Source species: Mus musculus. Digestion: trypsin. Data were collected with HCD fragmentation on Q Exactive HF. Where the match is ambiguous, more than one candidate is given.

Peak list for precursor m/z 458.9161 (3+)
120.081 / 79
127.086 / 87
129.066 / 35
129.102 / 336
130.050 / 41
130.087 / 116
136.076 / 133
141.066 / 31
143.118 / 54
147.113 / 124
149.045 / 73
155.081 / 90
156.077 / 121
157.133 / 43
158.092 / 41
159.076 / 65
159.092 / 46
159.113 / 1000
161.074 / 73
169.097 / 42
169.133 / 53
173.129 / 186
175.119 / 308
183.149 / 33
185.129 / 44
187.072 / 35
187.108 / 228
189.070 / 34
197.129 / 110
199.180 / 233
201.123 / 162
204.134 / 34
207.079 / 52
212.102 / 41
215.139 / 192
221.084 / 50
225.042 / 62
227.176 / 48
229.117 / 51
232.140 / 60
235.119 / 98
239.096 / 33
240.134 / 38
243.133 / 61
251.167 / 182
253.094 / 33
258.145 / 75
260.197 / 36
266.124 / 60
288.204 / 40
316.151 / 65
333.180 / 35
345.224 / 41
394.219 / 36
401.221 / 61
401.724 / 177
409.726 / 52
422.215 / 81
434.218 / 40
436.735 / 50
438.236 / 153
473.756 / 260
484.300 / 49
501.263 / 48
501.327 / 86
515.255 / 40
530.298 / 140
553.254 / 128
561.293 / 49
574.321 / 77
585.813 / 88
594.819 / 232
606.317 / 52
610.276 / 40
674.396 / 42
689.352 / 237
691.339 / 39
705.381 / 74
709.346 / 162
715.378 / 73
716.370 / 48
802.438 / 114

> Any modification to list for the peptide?
No reportable modification.

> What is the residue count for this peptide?
Residues: 13.

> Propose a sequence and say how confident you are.
SVEIAGTTDGIRR [high]

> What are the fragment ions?
ion	m/z
a2	159.113
y1	175.119
y9^2	473.756
y11^2	594.819
b2	187.108
y4^2	251.167
y8^2	438.236
y10^2	530.298
y11-18^2	585.813
y4	501.327
b3	316.151
y7^2	409.726
y4-17	484.300
b2-18	169.097
y1-17	158.092